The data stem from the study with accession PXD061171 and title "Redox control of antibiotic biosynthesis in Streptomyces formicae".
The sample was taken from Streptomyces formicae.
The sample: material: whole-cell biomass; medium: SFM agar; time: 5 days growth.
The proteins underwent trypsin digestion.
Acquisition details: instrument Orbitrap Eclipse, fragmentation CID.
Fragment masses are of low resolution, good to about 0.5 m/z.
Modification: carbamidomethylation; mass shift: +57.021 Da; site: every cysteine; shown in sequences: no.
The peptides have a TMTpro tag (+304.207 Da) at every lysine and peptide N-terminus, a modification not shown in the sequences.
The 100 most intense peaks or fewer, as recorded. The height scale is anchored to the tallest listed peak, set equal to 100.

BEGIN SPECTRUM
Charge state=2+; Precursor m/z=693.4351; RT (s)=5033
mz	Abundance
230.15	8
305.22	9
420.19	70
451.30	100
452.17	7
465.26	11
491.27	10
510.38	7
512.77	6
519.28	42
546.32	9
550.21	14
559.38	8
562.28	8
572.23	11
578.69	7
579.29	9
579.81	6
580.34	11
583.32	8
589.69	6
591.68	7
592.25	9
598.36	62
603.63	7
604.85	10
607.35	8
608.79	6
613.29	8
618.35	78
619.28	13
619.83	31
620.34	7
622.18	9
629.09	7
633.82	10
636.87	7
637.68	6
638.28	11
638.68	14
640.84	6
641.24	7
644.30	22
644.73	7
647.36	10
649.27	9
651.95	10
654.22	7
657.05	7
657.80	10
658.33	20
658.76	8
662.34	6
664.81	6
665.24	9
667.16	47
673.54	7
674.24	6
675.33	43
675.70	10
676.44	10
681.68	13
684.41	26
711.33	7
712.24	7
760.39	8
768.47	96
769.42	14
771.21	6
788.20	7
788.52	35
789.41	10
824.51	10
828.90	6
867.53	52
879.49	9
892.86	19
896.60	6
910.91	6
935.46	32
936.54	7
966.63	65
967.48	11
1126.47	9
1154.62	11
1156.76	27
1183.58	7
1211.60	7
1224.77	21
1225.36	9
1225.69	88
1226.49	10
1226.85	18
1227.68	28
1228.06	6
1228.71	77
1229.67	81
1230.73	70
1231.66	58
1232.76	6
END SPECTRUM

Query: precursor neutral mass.
1384.856 Da, which is the difference m/z − 1.00728 multiplied by 2.

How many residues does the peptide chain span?
Number of residues: 7.

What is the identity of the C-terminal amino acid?
Lysine, K.

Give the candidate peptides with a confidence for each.
DVVGLFK
Reliability: 0.99

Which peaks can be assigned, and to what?
m/z 420.19: b_1+
m/z 451.30: y_1+
m/z 452.17: y_1+ isotope
m/z 491.27: a_2+
m/z 519.28: b_2+
m/z 580.34: y_2-H2O+
m/z 598.36: y_2+
m/z 618.35: b_3+
m/z 619.28: b_3+ isotope
m/z 647.36: a_4+
m/z 675.33: b_4+
m/z 684.41: precursor-H2O++
m/z 711.33: y_3+
m/z 768.47: y_4+
m/z 769.42: y_4+ isotope
m/z 788.52: b_5+
m/z 789.41: b_5+ isotope
m/z 867.53: y_5+
m/z 935.46: b_6+
m/z 936.54: b_6+ isotope
m/z 966.63: y_6+
m/z 967.48: y_6+ isotope

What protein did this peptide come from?
Protein often found in Actinomycetes clustered with signal peptidase and/or RNaseHII (KY5_5785, A0A291QH84), residues 23 to 29.

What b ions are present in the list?
b1, b2, b3, b4, b5 and b6.

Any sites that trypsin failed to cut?
The peptide contains none.